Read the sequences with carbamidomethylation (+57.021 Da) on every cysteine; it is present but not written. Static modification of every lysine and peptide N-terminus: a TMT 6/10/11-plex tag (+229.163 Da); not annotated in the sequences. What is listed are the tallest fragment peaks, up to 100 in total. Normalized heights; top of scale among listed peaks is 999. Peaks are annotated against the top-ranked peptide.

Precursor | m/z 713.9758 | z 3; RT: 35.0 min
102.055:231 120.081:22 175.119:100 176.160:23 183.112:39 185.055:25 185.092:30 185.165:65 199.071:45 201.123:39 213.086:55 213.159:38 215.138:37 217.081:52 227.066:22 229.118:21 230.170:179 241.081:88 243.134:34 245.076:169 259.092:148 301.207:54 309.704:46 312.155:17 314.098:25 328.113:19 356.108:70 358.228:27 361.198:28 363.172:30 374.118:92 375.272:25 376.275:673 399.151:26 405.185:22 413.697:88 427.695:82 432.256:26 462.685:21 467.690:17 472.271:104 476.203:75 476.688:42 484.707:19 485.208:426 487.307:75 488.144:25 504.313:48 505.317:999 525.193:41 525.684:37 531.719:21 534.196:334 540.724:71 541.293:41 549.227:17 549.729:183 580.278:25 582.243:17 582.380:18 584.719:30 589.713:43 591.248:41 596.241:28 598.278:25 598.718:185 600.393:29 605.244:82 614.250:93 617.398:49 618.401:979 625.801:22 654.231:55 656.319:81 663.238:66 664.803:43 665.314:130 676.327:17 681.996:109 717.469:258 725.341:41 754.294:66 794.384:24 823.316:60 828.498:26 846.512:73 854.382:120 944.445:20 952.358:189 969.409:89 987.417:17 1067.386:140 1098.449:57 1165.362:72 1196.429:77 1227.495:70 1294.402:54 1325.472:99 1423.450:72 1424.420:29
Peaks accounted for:
- 376.28: y1 +K
- 505.32: y2 +E
- 618.40: y3 +L
- 309.70: y3^2
- 717.47: y4 +V
- 846.51: y5 +E
- 301.21: b1 +A
- 358.23: b2 +G
- 472.27: b3 +N
- 754.29: b5 +S(+79.97)D
- 1165.36: b8 +S(+79.97)ED
- 1294.40: b9 +E
- 1423.45: b10 +E
- 487.31: y2-H2O
- 600.39: y3-H2O
- 828.50: y5-H2O
- 541.29: b4-H3PO4
- 656.32: b5-H3PO4
- 823.32: b6-H3PO4
- 952.36: b7-H3PO4
- 1067.39: b8-H3PO4
- 1196.43: b9-H3PO4
- 1325.47: b10-H3PO4
- 185.17: VL-CO internal
- 201.12: EV-CO internal
- 213.16: VL internal
- 215.14: LE-CO internal
- 217.08: ED-CO internal
- 227.07: ED-H2O internal
- 229.12: EV internal
- 241.08: EE-H2O internal
- 243.13: LE internal
- 245.08: ED internal
- 259.09: EE internal
- 356.11: EDE-H2O internal
- 374.12: EDE internal
- 102.06: imm E
- 230.17: intact tag
Match: AGNS(+79.97)DS(+79.97)EDEEVLEK (0.99)
Modified residues: phosphorylation on S4 and phosphorylation on S6
Formula: C76[13C]8H138N18[15N]2O40P2
Monoisotopic mass: 2138.9064 Da
Intensity explained: 60%
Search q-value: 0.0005
Protein: WASH complex subunit 2 isoform X6 (washc2c, A0A8M9PU38)
Protein positions: 158-171
Observed mass: 2138.906 Da

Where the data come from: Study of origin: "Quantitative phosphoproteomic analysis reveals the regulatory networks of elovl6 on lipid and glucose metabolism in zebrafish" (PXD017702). Species of origin: Danio rerio. Conditions of this sample: material: liver; extract: IMAC phosphopeptide enrichment; tmt mix: wild type and elovl6 knockout livers. The digest was prepared with trypsin. The instrument was Q Exactive Plus, and the fragmentation method was HCD.